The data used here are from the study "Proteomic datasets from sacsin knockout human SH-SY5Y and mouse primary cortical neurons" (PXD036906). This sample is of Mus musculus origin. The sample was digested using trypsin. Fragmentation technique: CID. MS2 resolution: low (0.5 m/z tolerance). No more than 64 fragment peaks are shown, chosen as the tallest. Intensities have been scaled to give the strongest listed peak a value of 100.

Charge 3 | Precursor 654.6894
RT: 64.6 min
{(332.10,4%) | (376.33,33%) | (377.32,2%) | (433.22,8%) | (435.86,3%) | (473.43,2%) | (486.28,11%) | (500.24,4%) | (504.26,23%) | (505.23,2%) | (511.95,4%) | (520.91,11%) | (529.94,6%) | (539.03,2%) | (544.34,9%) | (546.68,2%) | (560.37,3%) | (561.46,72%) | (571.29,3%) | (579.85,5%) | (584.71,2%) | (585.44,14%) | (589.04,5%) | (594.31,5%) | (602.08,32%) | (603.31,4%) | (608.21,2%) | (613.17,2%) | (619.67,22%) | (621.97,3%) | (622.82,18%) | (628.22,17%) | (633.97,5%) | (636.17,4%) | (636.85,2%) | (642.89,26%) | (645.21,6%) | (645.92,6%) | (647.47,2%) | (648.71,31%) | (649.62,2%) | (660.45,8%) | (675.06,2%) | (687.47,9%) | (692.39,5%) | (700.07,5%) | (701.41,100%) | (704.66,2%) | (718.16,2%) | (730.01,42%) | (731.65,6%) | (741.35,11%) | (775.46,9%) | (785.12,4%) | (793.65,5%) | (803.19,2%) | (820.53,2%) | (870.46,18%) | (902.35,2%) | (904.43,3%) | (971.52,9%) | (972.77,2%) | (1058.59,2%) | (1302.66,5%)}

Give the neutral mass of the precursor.
Multiplying (m/z − 1.00728) by 3 gives a neutral mass of 1961.046 Da.

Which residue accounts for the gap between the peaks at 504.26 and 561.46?
They sit 57.20 apart, and that matches glycine (G) (residue mass 57.02).

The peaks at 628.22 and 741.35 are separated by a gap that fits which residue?
The gap amounts to 113.13; the matching residue is leucine or isoleucine (L/I) at residue mass 113.08.

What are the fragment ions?
376.33 [y1 +K(tmt)] | 504.26 [y2 +Q] | 561.46 [y3 +G] | 660.45 [y4 +V] | 775.46 [y5 +D] | 904.43 [y6 +E] | 546.68 [y8^2 +TS] | 500.24 [b3 +(tmt)-GNV] | 628.22 [b4 +Q] | 741.35 [b5 +L] | 870.46 [b6 +E] | 971.52 [b7 +T] | 1058.59 [b8 +S] | 529.94 [b8^2] | 594.31 [b9^2 +E] | 1302.66 [b10 +D] | 701.41 [b11^2 +V] | 730.01 [b12^2 +G] | 544.34 [y3-NH3] | 520.91 [b8-H2O^2] | 585.44 [b9-H2O^2] | 642.89 [b10-H2O^2] | 692.39 [b11-H2O^2] | 486.28 [b7^2 or y2-H2O] | 648.71 [precursor-H2O^3] | 377.32 [y1 M+1] | 505.23 [y2 M+1]

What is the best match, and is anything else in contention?
#1 (tmt)-GNVQLETSEDVGQK(tmt) (almost certain)

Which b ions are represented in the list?
b3, b4, b5, b6, b7, b8, b9, b10, b11 and b12.

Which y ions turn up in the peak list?
y1, y2, y3, y4, y5, y6 and y8.

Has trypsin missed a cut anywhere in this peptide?
Count: 0.